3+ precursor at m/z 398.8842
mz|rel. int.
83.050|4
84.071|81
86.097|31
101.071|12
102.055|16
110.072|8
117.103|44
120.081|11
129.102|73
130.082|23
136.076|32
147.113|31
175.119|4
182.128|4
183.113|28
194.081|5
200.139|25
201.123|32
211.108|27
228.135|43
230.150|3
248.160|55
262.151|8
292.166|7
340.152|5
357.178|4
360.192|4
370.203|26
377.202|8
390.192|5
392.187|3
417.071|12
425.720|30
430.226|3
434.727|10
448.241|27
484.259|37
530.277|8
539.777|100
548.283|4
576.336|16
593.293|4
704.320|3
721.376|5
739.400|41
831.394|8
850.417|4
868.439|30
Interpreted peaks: 147.11 = y1 +K, 248.16 = y2 +T, 377.20 = y3 +E, 448.24 = y4 +A, 576.34 = y5 +K, 739.40 = y6 +Y, 370.20 = y6++, 868.44 = y7 +E, 434.73 = y7++, 484.26 = y8++ +V, 548.28 = y9++ +Q, 228.14 = b2 +VQ, 129.10 = y1-H2O, 230.15 = y2-H2O, 430.23 = y4-H2O, 425.72 = y7-H2O++, 539.78 = y9-NH3++, 211.11 = b2-NH3, 200.14 = a2, 292.17 = int(YK), 357.18 = int(QVE), 101.07 = imm Q, 102.06 = imm E, 136.08 = imm Y
First choice: VQVEYKAETK (confidence 0.99)
Modified residues: none
Chemical formula: C53H87N13O18
Error: +1.3 ppm
Matched intensity: 66%
Bonds covered: 9 of 9
Observed mass: 1193.631 Da
Order not shown by the fragments: none

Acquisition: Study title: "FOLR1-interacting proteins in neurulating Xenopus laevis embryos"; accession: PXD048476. Species sampled: Xenopus laevis. Digestion: trypsin. Data were collected on Q Exactive.